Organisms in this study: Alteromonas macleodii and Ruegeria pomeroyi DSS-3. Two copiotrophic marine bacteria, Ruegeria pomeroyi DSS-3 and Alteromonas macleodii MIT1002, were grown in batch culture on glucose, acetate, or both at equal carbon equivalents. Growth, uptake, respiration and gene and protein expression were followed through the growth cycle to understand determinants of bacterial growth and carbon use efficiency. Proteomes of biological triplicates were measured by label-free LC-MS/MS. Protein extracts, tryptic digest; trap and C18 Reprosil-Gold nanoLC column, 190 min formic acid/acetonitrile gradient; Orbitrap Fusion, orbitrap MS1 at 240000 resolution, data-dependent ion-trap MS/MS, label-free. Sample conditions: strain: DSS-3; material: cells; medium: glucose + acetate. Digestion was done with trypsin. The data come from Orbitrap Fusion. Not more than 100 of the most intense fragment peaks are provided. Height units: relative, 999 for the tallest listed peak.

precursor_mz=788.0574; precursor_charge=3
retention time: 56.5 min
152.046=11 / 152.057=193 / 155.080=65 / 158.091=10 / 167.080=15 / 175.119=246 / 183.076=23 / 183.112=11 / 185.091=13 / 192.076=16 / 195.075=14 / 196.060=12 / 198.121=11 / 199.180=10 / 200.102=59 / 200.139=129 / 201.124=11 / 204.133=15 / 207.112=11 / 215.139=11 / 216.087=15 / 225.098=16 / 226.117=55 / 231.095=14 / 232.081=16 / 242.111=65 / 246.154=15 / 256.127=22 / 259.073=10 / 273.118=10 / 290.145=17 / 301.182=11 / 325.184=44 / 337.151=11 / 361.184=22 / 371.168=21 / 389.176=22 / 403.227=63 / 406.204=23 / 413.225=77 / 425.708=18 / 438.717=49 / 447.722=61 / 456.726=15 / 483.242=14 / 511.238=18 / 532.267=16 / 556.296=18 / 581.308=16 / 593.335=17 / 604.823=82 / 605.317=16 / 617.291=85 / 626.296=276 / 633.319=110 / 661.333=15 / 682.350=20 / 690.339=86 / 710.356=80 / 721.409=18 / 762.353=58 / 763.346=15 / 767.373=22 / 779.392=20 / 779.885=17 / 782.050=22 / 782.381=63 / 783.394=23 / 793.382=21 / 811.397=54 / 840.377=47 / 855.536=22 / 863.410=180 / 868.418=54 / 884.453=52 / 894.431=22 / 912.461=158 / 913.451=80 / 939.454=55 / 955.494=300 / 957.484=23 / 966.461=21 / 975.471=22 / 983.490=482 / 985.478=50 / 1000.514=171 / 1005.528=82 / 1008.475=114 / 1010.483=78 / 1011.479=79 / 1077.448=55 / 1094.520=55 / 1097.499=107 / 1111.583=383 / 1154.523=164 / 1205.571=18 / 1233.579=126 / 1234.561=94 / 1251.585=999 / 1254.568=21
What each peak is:
155.080 → internal PG
158.091 → y1-NH3
175.119 → y1
183.076 → b2-NH3
200.102 → b2
200.139 → internal AK
231.095 → internal ET
242.111 → internal PGS
273.118 → y2-NH3
290.145 → y2
403.227 → y3
406.204 → b8++
413.225 → b4
447.722 → b9-H2O++
456.726 → b9++
483.242 → b10-H2O++
532.267 → y4
556.296 → b11++
581.308 → b6
604.823 → b12++
617.291 → y11-H2O++
626.296 → y11++
633.319 → y5
690.339 → y12++
710.356 → b7
762.353 → y6
767.373 → y14-H2O++
782.050 → precursor-H2O+++
782.381 → precursor-NH3+++
793.382 → b8-H2O
811.397 → b8
863.410 → y7
884.453 → a9
894.431 → b9-H2O
912.461 → b9
955.494 → a10
966.461 → b10-NH3
975.471 → y18++
983.490 → b10
1010.483 → y8
1011.479 → y8 M+1
1094.520 → b21++
1097.499 → y9
1111.583 → b11
1154.523 → y10
1233.579 → y11-H2O
1234.561 → y11-NH3
1251.585 → y11
Match: AQGRPAETTAKPGSFTETELDR (high, 99%)
PTMs: none
Calculated mass: 2361.1561 Da
Precursor error: -2.4 ppm
Explained intensity: 76%
Bonds covered: 18 of 21
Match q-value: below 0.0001
Measured neutral mass: 2361.150 Da
Residues whose order the peaks leave open: A1-Q2, G3-R4, P5-A6